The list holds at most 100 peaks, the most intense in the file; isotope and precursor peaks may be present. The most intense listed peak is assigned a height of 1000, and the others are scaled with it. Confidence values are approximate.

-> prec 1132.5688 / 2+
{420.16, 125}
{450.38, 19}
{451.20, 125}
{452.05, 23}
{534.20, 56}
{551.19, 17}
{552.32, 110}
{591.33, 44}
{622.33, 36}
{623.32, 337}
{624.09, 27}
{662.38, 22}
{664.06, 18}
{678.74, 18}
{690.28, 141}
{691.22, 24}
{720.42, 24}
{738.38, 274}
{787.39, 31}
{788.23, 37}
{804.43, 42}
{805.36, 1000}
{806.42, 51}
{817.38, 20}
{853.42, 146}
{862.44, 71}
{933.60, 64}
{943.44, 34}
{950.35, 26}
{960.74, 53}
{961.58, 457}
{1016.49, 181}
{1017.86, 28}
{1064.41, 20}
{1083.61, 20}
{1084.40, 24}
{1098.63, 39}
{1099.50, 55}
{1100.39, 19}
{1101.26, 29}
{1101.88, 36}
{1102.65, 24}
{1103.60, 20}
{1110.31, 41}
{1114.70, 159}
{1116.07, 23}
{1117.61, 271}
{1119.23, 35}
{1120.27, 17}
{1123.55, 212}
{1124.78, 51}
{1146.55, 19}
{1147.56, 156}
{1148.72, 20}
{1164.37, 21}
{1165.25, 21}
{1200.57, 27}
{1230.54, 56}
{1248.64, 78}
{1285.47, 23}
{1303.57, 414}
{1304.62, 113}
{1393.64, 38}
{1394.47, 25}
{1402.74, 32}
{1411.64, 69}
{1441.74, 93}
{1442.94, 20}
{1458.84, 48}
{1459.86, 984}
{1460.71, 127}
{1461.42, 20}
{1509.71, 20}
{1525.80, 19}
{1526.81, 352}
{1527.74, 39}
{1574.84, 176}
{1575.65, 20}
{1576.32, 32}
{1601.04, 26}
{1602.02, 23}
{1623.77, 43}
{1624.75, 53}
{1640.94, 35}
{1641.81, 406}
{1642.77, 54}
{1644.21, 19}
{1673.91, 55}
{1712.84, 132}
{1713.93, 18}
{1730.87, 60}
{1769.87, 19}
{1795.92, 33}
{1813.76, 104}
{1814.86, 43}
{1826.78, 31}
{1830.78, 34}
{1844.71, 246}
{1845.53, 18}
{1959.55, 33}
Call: (+304.21)-DNGVDGVWTYDDATK(+304.21) - high, 99%
Mods: a TMTpro tag on the N-terminus and a TMTpro tag on K15; Chemical formula: C87[13C]14H152N20[15N]4O34; Bonds covered: 14 of 14; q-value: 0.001; Protein's organism: Streptococcus sp.; Observed mass: 2263.123 Da
Assigned peaks: 805.36 b5, 1459.86 y10, 961.58 b7, 1303.57 y8, 1641.81 b12, 1526.81 b11, 623.32 y3, 738.38 y4, 1117.61 y7, 1844.71 y14, 1123.55 precursor-H2O 2+, 1016.49 y6, 1574.84 y11, 1147.56 b8, 853.42 y5, 690.28 b4, 1712.84 b13 or y13-H2O, 1460.71 y10 iso1, 420.16 b1, 451.20 y1, 1304.62 y8 iso1, 552.32 y2, 1813.76 b14, 1441.74 y10-H2O, 1248.64 b9, 862.44 b6, 1411.64 b10, 1730.87 y13, 1230.54 b9-H2O, 1099.50 y7-H2O, 1673.91 y12, 1642.77 b12 iso1, 1624.75 b12-NH3, 806.42 b5 iso1, 591.33 b3, 1623.77 b12-H2O, 1814.86 b14 iso1, 1527.74 b11 iso1, 1393.64 b10-H2O, 943.44 b7-H2O, 1795.92 b14-H2O, 1402.74 y9, 787.39 b5-H2O, 1826.78 y14-H2O, 691.22 b4 iso1, 720.42 y4-H2O, 452.05 y1 iso1, 1285.47 y8-H2O, 662.38 a4, 1442.94 y10-H2O iso1, 1148.72 b8 iso1, 1575.65 y11 iso1, 1509.71 b11-NH3, 1845.53 y14 iso1

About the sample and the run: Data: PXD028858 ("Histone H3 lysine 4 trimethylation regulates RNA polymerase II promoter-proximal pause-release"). Sample species: Mus musculus. Recorded for this sample: strain: E14 embryonic stem cells, DPY30-mAID; material: cells; extract: immunoprecipitate; mixed conditions: vehicle (DMSO) 0 h and auxin 8 h; anti-RNA polymerase II and IgG control pull-downs. Proteins were cut into peptides with trypsin. Fragmentation was carried out by CID, with Orbitrap Fusion Lumos as the instrument. Fragment tolerance: 0.5 m/z.